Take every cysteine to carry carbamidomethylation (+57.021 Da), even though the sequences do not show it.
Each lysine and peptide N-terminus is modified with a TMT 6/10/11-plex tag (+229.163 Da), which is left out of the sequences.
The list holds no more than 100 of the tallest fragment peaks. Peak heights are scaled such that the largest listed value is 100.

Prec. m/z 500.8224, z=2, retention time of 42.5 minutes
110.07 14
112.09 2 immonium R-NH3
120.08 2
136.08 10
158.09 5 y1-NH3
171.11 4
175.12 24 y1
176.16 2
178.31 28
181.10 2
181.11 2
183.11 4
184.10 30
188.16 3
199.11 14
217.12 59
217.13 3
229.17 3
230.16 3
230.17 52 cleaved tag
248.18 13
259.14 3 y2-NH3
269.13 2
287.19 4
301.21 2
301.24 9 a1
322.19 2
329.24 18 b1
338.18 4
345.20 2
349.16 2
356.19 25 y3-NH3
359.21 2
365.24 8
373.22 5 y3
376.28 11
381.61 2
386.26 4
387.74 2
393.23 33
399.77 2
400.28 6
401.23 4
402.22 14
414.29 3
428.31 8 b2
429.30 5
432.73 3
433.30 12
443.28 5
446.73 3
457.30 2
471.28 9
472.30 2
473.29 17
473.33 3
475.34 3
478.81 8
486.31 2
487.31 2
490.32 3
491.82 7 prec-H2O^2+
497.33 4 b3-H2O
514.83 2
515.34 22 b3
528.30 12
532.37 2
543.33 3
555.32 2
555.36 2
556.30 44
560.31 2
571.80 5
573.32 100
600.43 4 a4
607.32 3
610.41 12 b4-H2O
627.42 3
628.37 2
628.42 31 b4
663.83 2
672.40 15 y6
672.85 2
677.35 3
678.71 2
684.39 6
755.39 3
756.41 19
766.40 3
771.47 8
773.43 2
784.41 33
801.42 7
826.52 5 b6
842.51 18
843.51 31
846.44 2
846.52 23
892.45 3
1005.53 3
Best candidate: VVSLPTR
Certainty: medium, 80%
Could also be: another sequence or form (very low, 20%)

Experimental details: The sample comes from Arabidopsis thaliana. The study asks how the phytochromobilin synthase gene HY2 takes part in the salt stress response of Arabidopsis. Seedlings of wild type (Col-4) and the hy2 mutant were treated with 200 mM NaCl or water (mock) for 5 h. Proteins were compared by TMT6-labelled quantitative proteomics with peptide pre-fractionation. The sample: strain: Col-4; material: seedlings; genotype: wild type; medium: half-strength Murashige and Skoog, 1% sucrose, agar; fraction: 5. Protease used: trypsin. Instrument: Orbitrap Fusion Lumos (fragmentation by HCD).